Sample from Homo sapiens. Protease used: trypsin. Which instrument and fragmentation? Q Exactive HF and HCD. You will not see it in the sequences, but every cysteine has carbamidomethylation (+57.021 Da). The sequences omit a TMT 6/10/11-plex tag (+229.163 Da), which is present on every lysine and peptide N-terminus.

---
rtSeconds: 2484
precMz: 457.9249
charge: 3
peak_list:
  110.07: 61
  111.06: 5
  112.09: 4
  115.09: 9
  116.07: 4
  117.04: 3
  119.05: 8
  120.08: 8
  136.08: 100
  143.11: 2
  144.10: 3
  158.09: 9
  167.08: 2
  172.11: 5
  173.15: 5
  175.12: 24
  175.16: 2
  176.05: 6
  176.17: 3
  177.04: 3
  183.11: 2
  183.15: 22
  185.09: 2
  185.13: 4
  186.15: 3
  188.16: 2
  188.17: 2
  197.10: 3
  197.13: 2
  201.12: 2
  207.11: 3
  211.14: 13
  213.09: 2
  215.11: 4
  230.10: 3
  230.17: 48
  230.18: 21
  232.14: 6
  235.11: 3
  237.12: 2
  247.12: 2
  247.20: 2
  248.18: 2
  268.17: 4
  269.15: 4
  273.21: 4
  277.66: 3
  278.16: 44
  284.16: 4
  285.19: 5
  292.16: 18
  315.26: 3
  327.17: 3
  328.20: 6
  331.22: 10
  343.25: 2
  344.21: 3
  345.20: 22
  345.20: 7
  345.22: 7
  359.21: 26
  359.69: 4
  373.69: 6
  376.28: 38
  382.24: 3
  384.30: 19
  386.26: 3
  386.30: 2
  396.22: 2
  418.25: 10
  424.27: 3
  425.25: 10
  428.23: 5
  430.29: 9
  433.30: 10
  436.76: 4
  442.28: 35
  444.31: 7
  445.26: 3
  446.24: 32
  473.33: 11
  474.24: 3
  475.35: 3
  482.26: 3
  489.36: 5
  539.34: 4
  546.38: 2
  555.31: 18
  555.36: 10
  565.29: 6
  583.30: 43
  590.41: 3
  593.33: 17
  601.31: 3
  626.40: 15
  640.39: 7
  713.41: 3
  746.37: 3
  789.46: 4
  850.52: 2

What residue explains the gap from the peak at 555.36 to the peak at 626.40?
Spacing 71.04 -> alanine (A), residue mass 71.04.

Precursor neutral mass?
M = (m/z − 1.00728) × 3 = 1370.753 Da.

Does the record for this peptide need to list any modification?
No modifications to list.

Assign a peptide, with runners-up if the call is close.
ESHYALPLGR
Probability correct: 0.99

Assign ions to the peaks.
[(136.08, "imm(Y)"), (110.07, "imm(H)"), (230.17, "whole tag"), (583.30, "b(3)"), (442.28, "y(4)"), (446.24, "b(2)"), (359.21, "b(1)"), (175.12, "y(1)"), (183.15, "int(LP-28)"), (555.31, "a(3)"), (292.16, "b(3)^2"), (626.40, "y(6)"), (211.14, "int(LP)"), (425.25, "y(4)-17"), (331.22, "a(1)"), (555.36, "y(5)"), (418.25, "a(2)"), (158.09, "y(1)-17"), (345.22, "y(3)"), (328.20, "y(3)-17"), (232.14, "y(2)"), (373.69, "b(4)^2"), (565.29, "b(3)-18"), (428.23, "b(2)-18"), (185.13, "int(AL)"), (112.09, "imm(R-17)"), (215.11, "y(2)-17"), (789.46, "y(7)"), (268.17, "int(PLG)"), (746.37, "b(4)"), (424.27, "y(4)-18"), (235.11, "int(YA)"), (207.11, "int(YA-28)")]

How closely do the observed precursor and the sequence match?
Expected m/z 457.9243; deviation +1.4 ppm.